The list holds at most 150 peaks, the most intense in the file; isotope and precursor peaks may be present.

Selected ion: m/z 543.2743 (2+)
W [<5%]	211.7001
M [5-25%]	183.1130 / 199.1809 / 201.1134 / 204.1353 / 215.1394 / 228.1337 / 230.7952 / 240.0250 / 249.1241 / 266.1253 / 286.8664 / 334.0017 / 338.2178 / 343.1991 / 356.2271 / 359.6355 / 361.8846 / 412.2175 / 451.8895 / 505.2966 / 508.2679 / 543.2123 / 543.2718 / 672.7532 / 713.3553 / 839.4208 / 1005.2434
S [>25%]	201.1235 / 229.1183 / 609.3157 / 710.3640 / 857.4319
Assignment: DLFTTFWR, confident
Calculated monoisotopic mass: 1084.5342 Da | Mass error: -0.1 ppm | Matched intensity: 71% | Bond coverage: 4 of 7 | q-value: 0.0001 | From protein: THO complex subunit 2 (THO2, P53552) | Residues: 943-950 | Taxon: Saccharomyces cerevisiae | Neutral mass: 1084.534 Da | Residues whose order the peaks leave open: D1-L2, F6-R8
Peak annotations:
a2	201.1235
b2	229.1183
internal-FT	249.1241
y3	508.2679
parent^2	543.2718
y4	609.3157
y5	710.3640
y6-H2O	839.4208
y6	857.4319

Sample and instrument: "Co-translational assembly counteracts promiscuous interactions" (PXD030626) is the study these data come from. Organism: Saccharomyces cerevisiae. The protein sample was treated with trypsin for digestion. Note that the instrument was Orbitrap Fusion Lumos. Multiply charged fragments may be listed at their singly charged m/z, since the data were charge-deconvoluted.